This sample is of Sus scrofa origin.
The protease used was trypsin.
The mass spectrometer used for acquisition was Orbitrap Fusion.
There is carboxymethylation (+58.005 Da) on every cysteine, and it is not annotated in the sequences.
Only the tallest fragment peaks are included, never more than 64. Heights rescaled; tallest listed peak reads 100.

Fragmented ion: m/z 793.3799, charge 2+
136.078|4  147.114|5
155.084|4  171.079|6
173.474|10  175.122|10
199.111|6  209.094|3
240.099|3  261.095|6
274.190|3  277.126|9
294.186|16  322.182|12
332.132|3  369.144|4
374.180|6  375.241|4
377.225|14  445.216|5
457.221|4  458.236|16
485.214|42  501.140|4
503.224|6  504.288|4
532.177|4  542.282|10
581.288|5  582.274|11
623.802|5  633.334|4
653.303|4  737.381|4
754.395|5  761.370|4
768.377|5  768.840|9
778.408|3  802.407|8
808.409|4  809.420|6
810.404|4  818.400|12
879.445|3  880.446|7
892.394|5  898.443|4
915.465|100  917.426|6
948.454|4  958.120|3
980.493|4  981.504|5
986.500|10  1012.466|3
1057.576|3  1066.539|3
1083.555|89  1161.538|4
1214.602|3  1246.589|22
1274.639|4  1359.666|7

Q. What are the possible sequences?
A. EPIM(diox)PAPGQEETVR, probability 0.90

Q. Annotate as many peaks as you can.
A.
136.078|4[n/a]  147.114|5[n/a]
155.084|4[int PG]  171.079|6[n/a]
173.474|10[n/a]  175.122|10[y1]
199.111|6[a2]  209.094|3[b2-H2O]
240.099|3[n/a]  261.095|6[int M(diox)P]
274.190|3[y2]  277.126|9[int IM(diox)]
294.186|16[n/a]  322.182|12[b3-H2O]
332.132|3[int M(diox)PA]  369.144|4[n/a]
374.180|6[int PIM(diox)]  375.241|4[y3]
377.225|14[n/a]  445.216|5[int IM(diox)PA]
457.221|4[n/a]  458.236|16[y8²⁺]
485.214|42[b4-H2O]  501.140|4[n/a]
503.224|6[b4]  504.288|4[y4]
532.177|4[n/a]  542.282|10[y10²⁺]
581.288|5[n/a]  582.274|11[b5-H2O]
623.802|5[y11²⁺]  633.334|4[y5]
653.303|4[b6-H2O]  737.381|4[n/a]
754.395|5[n/a]  761.370|4[n/a]
768.377|5[b7]  768.840|9[n/a]
778.408|3[n/a]  802.407|8[n/a]
808.409|4[n/a]  809.420|6[n/a]
810.404|4[n/a]  818.400|12[y7]
879.445|3[n/a]  880.446|7[n/a]
892.394|5[n/a]  898.443|4[y8-NH3]
915.465|100[y8]  917.426|6[n/a]
948.454|4[n/a]  958.120|3[n/a]
980.493|4[n/a]  981.504|5[n/a]
986.500|10[y9]  1012.466|3[n/a]
1057.576|3[n/a]  1066.539|3[y10-NH3]
1083.555|89[y10]  1161.538|4[n/a]
1214.602|3[n/a]  1246.589|22[y11]
1274.639|4[n/a]  1359.666|7[y12]

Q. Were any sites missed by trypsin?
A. No.

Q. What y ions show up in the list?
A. y1, y2, y3, y4, y5, y7, y8, y9, y10, y11 and y12.

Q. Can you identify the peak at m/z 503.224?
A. That peak, m/z 503.224, is b4: the first 4 residues (EPIM), charge 1+.

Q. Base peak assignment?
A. The peak at m/z 915.465 is the ion y8, which here means the last 8 residues (PGQEETVR), charge 1+.